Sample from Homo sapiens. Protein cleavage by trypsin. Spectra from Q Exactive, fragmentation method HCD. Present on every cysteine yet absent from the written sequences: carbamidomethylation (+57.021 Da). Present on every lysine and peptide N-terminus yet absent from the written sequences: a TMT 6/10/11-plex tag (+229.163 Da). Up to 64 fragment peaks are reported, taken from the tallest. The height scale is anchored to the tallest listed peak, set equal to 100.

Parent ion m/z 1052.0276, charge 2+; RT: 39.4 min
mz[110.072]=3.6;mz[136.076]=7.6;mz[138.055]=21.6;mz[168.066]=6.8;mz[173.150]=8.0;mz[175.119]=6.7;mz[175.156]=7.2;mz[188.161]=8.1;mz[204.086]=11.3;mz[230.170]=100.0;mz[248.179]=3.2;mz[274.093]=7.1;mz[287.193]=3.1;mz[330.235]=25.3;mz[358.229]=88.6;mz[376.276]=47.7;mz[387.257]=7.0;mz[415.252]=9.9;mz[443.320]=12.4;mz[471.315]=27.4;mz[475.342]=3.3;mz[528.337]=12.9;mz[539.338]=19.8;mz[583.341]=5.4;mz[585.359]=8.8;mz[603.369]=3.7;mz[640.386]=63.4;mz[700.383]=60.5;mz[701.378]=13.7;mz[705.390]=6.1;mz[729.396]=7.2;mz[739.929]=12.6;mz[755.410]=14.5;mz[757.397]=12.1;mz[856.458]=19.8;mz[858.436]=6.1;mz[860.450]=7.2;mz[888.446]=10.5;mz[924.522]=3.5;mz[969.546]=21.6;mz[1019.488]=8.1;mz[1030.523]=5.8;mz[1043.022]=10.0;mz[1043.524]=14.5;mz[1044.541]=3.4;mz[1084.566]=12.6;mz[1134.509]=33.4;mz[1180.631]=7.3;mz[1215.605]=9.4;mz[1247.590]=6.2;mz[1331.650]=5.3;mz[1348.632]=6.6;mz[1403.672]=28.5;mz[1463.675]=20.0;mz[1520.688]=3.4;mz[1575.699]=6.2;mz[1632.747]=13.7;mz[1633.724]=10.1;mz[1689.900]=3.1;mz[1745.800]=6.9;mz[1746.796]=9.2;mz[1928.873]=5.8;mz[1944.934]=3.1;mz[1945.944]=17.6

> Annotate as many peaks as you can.
y1 +K 376.276
y2 +Y 539.338
y3 +T 640.386
y4 +D 755.410
y5 +T 856.458
y6 +I 969.546
y7 +D 1084.566
y8 +M 1215.605
y10 +GM 1403.672
y12 +GD 1575.699
y13 +G 1632.747
y14 +I 1745.800
b1 +Q 358.229
b2 +I 471.315
b3 +G 528.337
b4 +G 585.359
b5 +D 700.383
b6 +G 757.397
b7 +M 888.446
b8 +M 1019.488
b9 +D 1134.509
b10 +I 1247.590
b11 +T 1348.632
b12 +D 1463.675
a1 330.235
a2 443.320
a7 860.450
precursor-H2O++ 1043.022
precursor-NH3++ 1043.524
immonium Y 136.076
tag ion 230.170
y14 isotope 1746.796

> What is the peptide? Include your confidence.
QIGGDGMMDITDTYK 0.99

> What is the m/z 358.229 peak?
The identity of the m/z 358.229 peak is b1: the first residue (Q), charge 1+.

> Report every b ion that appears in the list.
b1, b2, b3, b4, b5, b6, b7, b8, b9, b10, b11 and b12.